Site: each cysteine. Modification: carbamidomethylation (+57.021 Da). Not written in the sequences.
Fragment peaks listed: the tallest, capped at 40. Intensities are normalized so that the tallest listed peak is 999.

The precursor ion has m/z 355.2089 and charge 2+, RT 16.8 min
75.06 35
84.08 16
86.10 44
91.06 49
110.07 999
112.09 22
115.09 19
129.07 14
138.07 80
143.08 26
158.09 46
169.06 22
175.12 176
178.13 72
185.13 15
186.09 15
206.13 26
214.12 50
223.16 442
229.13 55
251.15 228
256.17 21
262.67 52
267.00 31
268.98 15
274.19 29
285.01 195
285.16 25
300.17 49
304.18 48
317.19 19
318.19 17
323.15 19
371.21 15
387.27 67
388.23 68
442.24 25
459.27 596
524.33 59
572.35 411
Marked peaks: {"110.07": "immonium H", "459.27": "y5", "223.16": "a2", "572.35": "y6", "251.15": "b2", "175.12": "y1", "388.23": "y4", "229.13": "y2-NH3", "214.12": "AAA internal", "300.17": "y3-NH3", "304.18": "b3-H2O", "158.09": "y1-NH3", "86.10": "immonium L/I", "143.08": "AA internal", "442.24": "y5-NH3", "285.16": "AAAA internal", "112.09": "immonium R-NH3", "256.17": "LAA internal", "317.19": "y3", "115.09": "AA-CO internal", "185.13": "LA internal", "371.21": "y4-NH3"}
Shortlist:
1) HLAAAAR (secure)
Modified residues: none; Formula: C30H52N12O8; Theoretical neutral mass: 708.4031 Da; Matched intensity: 81%; Cleavages seen: 5 of 6; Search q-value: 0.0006

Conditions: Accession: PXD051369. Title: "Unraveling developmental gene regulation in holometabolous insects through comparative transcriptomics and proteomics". The biological source of the sample is Bombyx mori. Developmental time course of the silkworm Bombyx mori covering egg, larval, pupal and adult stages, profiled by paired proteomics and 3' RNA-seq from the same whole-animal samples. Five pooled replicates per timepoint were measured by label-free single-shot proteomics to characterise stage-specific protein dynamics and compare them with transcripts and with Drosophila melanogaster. Conditions of this sample: material: whole animal; time: egg, freshly laid (white); stage: egg. Digestion of the proteins employed trypsin. Fragmentation by HCD; spectra measured on Orbitrap Exploris 480.